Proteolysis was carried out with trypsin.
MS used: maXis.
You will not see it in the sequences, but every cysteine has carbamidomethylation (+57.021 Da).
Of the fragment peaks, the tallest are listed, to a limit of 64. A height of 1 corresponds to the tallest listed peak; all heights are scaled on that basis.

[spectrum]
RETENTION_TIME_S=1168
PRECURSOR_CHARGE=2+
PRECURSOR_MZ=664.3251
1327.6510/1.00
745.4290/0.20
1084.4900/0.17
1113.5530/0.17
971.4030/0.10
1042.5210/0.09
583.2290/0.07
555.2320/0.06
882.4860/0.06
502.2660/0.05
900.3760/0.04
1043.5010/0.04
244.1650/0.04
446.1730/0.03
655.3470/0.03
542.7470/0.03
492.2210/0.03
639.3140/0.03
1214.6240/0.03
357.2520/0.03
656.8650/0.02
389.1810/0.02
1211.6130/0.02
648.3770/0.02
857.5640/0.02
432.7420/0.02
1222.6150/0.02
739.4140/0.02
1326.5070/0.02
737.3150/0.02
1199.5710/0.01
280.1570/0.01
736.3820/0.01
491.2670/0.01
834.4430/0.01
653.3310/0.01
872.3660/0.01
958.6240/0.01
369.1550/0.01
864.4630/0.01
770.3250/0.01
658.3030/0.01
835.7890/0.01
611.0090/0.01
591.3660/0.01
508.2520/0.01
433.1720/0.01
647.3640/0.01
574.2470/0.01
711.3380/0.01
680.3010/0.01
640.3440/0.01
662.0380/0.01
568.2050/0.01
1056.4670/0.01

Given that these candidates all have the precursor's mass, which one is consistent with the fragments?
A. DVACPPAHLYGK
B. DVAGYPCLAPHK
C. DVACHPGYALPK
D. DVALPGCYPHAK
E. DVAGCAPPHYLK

Best fit: C
The matched b and y ions number 4 for A, 2 for B, 15 for C, 2 for D and 2 for E.

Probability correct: 99%
Ions assigned:
* 244.1650 = y2
* 357.2520 = y3
* 648.3770 = y6
* 745.4290 = y7
* 882.4860 = y8
* 1042.5210 = y9
* 1113.5530 = y10
* 446.1730 = b4
* 583.2290 = b5
* 737.3150 = b7
* 369.1550 = b7++
* 900.3760 = b8
* 971.4030 = b9
* 1084.4900 = b10
* 542.7470 = b10++
* 555.2320 = a5
* 1327.6510 = parent
* 389.1810 = int PGYA
* 502.2660 = int PGYAL